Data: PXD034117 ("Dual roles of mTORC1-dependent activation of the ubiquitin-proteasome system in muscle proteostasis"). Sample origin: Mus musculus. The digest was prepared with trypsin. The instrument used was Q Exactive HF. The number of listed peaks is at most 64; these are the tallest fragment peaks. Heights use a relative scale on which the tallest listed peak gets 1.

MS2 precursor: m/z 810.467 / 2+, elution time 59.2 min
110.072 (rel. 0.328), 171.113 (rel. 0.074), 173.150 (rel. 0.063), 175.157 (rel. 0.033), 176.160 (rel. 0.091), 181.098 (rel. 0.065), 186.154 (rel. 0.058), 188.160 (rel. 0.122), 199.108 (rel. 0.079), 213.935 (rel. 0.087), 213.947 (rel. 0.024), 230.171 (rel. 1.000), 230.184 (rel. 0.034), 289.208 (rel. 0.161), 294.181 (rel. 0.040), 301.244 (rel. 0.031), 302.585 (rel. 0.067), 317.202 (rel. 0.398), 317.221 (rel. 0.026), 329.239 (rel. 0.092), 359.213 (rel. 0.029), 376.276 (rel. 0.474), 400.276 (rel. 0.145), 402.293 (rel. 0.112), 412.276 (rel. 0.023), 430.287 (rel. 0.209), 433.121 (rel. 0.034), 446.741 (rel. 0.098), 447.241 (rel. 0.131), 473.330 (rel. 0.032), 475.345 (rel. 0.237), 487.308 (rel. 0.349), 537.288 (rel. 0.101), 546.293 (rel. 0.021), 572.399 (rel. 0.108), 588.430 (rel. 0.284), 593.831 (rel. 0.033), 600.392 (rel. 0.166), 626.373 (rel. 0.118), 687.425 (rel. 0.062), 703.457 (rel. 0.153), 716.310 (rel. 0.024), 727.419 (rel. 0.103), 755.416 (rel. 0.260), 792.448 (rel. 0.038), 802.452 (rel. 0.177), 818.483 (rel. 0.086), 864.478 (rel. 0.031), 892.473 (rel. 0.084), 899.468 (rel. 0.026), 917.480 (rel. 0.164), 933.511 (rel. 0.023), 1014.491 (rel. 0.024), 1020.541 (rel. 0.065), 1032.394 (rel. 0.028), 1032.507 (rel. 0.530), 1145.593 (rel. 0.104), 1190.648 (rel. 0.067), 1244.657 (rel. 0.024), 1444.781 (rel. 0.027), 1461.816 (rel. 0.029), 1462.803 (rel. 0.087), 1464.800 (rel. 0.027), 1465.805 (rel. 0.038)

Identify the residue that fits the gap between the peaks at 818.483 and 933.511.
The residue matching the gap of 115.028 is aspartate (D), residue mass 115.027.

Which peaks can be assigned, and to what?
376.276 is y1 +K(tmt), 475.345 is y2 +V, 588.430 is y3 +I, 703.457 is y4 +D, 818.483 is y5 +D, 933.511 is y6 +D, 1020.541 is y7 +S, 1190.648 is y9 +GL, 317.202 is b1 +(tmt)-S, 430.287 is b2 +L, 487.308 is b3 +G, 600.392 is b4 +L, 687.425 is b5 +S, 802.452 is b6 +D, 917.480 is b7 +D, 1032.507 is b8 +D, 1145.593 is b9 +I, 1244.657 is b10 +V, 412.276 is b2-18, 899.468 is b7-18, 1014.491 is b8-18, 289.208 is a1, 402.293 is a2, 572.399 is a4, 171.113 is int. LG, 433.121 is int. SDDD, 230.171 is intact tag

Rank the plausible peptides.
#1 (tmt)-SLGLSDDDIVK(tmt)	high, 99%

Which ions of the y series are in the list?
y1, y2, y3, y4, y5, y6, y7 and y9.

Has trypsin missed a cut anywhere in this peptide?
The peptide contains none.

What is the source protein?
Leucine--tRNA ligase, cytoplasmic (Lars1, Q8BMJ2), residues 165 to 175.